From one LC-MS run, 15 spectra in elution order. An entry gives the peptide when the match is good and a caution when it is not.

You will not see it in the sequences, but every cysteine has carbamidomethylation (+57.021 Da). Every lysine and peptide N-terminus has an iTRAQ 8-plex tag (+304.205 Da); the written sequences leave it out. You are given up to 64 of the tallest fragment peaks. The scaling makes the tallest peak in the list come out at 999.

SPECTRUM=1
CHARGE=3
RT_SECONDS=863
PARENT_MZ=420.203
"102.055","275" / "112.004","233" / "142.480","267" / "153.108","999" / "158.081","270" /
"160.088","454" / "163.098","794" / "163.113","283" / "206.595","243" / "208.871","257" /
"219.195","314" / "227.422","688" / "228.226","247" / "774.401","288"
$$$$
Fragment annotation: no assignments
Candidate sequences: not identified

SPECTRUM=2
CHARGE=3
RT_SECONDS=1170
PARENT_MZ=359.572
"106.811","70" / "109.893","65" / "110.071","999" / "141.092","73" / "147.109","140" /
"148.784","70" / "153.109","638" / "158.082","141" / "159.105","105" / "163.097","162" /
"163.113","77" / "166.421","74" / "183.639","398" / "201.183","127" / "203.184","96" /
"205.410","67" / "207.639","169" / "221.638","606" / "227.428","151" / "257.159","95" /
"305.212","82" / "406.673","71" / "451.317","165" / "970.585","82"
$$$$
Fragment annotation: no assignments
Candidate sequences: no reliable match

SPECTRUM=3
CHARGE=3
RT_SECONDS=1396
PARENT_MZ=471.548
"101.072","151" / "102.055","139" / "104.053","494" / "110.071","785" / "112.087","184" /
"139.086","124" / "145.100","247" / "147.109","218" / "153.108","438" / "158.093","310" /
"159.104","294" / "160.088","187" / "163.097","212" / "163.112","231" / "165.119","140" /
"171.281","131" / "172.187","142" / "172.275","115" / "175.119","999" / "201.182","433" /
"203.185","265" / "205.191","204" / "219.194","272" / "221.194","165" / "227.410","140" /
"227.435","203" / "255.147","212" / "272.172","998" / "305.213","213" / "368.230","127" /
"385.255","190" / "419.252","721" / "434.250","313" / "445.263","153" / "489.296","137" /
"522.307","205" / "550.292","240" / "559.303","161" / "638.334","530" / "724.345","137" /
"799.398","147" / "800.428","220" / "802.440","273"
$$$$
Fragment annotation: no assignments
Candidate sequences: no peptide assigned

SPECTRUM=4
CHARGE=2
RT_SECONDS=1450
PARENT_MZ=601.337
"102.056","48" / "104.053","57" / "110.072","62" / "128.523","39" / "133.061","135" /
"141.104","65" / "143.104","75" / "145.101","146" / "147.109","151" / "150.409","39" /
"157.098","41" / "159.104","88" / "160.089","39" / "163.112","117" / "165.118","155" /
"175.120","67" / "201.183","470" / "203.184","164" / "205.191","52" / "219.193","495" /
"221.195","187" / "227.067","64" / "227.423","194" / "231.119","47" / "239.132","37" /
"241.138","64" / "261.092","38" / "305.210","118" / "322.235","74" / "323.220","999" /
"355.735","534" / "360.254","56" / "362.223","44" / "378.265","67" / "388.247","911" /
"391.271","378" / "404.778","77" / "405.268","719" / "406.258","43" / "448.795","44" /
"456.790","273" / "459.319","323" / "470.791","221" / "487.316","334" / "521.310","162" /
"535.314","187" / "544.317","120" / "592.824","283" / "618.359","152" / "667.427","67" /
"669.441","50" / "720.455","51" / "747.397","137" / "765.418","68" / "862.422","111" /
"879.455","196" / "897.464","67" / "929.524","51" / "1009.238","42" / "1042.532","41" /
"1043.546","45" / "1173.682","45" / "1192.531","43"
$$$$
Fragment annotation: no assignments
Candidate sequences: unknown

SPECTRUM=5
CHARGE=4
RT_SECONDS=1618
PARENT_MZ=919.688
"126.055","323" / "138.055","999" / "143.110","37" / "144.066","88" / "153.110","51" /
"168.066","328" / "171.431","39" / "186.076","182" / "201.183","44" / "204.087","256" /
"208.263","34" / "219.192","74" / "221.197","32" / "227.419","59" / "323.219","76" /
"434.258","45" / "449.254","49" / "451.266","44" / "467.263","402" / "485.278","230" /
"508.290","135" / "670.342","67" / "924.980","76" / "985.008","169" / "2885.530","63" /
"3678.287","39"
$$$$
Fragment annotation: no assignments
Candidate sequences: none found

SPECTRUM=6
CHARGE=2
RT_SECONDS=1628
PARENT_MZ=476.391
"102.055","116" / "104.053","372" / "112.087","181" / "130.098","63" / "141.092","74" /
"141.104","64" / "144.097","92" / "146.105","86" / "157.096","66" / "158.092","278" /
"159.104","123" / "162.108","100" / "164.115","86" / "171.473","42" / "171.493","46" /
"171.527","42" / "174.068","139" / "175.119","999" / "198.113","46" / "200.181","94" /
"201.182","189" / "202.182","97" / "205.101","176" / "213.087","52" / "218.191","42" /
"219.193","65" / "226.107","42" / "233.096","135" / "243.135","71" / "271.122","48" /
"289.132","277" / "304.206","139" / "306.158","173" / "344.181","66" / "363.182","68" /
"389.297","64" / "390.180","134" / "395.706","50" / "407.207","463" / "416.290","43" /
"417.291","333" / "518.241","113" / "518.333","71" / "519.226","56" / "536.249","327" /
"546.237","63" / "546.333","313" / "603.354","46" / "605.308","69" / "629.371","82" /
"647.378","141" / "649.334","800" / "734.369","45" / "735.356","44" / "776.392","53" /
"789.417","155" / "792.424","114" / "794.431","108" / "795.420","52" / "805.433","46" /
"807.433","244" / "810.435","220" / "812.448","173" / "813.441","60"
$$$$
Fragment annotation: no assignments
Candidate sequences: no reliable match

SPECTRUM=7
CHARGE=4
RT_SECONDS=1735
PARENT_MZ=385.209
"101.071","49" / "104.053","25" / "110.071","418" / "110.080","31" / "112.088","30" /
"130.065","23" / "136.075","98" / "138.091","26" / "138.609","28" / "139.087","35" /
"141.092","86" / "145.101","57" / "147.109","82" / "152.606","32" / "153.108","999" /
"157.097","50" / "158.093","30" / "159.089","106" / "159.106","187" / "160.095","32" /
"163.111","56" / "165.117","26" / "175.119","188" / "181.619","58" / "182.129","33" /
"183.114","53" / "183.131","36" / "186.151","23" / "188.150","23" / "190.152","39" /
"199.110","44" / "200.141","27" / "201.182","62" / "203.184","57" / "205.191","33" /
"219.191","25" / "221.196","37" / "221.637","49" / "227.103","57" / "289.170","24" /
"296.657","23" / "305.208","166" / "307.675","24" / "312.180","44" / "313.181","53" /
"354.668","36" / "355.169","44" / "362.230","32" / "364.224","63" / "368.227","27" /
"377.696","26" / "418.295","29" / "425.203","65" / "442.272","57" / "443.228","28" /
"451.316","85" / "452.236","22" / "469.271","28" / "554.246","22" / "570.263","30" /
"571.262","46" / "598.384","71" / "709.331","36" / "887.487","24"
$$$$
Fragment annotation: no assignments
Candidate sequences: unknown

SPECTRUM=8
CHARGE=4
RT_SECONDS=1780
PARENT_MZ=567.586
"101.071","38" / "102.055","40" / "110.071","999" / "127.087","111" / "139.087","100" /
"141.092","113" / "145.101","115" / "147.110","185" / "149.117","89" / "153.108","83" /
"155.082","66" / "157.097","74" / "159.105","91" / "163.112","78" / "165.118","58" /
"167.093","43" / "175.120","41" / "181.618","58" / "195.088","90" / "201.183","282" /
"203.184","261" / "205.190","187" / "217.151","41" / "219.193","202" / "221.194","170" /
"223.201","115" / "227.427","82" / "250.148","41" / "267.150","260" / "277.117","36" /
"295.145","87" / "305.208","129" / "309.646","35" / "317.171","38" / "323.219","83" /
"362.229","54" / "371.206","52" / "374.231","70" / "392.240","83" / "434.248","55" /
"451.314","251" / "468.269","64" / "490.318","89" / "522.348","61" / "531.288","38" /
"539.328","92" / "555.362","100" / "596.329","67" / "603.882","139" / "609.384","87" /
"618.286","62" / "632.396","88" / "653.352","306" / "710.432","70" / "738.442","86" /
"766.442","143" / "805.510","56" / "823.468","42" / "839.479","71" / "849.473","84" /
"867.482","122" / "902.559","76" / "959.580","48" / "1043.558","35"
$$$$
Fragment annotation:
mz,ion
110.071,imm H
653.352,b4
451.314,y1
766.442,b5
603.882,y5²⁺
305.208,tag ion
867.482,b6
555.362,y4²⁺
632.396,y6²⁺
738.442,a5
849.473,b6-H2O
392.240,b1
596.329,b3
102.055,imm E
531.288,b8²⁺
1043.558,b8-H2O
Candidate sequences: {"SFGGITHGPPEKK": "secure"}
Backbone bonds with an ion: 9 of 12
Taxon: Capra hircus

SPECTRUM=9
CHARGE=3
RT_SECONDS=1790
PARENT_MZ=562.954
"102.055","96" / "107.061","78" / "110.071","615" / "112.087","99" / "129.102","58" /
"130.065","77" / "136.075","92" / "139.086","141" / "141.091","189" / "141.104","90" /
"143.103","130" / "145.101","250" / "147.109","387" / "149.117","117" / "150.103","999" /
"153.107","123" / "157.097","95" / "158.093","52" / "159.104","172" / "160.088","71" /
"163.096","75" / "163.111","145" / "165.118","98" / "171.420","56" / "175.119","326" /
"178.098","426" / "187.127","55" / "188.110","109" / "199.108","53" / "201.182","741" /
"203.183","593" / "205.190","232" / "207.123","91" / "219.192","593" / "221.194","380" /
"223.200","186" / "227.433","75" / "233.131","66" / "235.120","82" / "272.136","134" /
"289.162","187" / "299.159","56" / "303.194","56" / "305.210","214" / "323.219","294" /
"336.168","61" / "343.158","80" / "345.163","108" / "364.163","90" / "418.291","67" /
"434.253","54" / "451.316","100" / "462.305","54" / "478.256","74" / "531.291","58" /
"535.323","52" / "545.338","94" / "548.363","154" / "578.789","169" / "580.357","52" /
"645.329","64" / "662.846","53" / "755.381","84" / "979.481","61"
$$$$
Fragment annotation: no assignments
Candidate sequences: no confident match

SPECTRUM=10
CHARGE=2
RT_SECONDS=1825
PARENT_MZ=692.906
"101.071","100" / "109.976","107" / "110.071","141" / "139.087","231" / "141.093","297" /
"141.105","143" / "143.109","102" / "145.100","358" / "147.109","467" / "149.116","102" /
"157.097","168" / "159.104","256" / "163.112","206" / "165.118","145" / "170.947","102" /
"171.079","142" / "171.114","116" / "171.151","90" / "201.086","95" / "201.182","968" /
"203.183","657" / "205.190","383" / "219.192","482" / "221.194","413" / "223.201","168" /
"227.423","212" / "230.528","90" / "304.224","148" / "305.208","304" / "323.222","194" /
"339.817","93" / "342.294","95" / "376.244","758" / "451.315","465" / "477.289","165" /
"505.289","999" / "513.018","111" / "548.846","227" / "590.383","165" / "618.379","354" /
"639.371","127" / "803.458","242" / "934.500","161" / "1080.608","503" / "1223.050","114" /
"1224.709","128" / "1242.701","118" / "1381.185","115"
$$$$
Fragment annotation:
mz,ion
505.289,b2
376.244,b1
451.315,y1
618.379,b3
305.208,tag ion
803.458,b5
477.289,a2
590.383,a3
934.500,b6
639.371,y3
101.071,imm Q
Candidate sequences: {"AEIQGMK": "favoured"}

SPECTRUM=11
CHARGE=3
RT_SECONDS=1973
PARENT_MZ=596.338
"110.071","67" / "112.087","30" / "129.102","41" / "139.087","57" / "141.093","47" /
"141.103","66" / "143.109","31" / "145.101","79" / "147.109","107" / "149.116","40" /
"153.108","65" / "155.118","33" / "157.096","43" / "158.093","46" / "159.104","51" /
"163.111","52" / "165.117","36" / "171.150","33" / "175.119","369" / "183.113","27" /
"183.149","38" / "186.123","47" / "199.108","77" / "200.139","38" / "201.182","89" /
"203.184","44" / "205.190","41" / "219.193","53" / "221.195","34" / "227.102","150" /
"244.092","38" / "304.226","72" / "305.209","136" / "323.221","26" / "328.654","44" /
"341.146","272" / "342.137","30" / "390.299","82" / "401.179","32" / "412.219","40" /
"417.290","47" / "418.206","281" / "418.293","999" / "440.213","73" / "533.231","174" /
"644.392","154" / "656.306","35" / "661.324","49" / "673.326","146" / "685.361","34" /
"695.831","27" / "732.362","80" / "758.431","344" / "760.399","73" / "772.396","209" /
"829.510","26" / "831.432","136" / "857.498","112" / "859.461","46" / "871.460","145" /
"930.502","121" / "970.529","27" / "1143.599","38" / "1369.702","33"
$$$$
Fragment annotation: no assignments
Candidate sequences: none found

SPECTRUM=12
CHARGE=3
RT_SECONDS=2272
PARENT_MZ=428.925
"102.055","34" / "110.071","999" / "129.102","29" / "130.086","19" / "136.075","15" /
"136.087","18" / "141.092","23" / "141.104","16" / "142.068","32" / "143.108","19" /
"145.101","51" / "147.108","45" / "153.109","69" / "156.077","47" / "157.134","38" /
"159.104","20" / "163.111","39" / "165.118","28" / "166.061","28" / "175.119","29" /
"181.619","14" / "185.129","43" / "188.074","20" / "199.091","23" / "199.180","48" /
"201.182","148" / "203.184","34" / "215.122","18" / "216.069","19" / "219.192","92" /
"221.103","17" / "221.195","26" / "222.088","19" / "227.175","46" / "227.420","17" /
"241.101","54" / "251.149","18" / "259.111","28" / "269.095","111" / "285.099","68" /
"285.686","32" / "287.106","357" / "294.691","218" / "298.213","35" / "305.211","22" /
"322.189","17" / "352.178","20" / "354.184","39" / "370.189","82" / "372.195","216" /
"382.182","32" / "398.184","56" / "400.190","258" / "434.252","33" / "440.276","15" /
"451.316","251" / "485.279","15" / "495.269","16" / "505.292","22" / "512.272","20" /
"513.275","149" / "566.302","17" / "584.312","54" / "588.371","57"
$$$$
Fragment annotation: no assignments
Candidate sequences: no reliable match

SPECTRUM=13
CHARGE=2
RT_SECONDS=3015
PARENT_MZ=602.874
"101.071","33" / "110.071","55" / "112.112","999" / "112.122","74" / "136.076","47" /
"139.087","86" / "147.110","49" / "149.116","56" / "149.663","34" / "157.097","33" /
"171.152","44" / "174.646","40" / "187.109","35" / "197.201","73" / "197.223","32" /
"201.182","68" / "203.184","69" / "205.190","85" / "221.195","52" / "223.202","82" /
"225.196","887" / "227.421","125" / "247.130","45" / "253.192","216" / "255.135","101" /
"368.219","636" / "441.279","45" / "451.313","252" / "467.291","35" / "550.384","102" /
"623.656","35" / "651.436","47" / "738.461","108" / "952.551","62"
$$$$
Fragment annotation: no assignments
Candidate sequences: unknown

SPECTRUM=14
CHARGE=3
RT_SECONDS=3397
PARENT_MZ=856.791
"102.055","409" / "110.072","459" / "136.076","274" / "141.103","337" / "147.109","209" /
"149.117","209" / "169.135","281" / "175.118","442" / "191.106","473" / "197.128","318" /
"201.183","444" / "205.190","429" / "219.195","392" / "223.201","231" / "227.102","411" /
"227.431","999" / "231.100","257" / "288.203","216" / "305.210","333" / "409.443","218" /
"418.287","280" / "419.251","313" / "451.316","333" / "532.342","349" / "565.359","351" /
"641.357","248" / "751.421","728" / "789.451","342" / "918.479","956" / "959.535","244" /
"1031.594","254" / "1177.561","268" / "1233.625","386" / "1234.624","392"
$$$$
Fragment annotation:
mz,ion
918.479,b5
751.421,y5
102.055,imm E
1234.624,b8 isotope
1233.625,b8
565.359,y3
532.342,b2
789.451,b4
451.316,y1
305.210,tag ion
419.251,b1
Candidate sequences: {"NLQEEISDLTEQLGEGGK": "probable"}
Backbone bonds with an ion: 8 of 17

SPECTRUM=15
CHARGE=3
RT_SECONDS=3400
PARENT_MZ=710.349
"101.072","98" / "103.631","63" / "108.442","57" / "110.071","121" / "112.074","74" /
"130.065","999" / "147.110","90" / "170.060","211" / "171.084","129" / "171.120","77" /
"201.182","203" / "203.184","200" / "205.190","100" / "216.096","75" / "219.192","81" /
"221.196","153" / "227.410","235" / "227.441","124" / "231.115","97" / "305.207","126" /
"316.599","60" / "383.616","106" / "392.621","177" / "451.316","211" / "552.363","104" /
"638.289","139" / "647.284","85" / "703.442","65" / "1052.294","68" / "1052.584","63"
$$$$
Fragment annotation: no assignments
Candidate sequences: unidentified

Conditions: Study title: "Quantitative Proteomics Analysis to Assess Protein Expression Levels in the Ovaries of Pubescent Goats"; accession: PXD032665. Sample species: Capra hircus. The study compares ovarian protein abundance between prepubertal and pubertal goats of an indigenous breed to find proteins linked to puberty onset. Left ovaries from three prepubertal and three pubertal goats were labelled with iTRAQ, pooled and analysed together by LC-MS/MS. Conditions of this sample: strain: Anhui white goat; material: ovary; itraq mix: prepubertal and pubertal ovaries. The digestion used trypsin. The spectra were recorded on Q Exactive HF.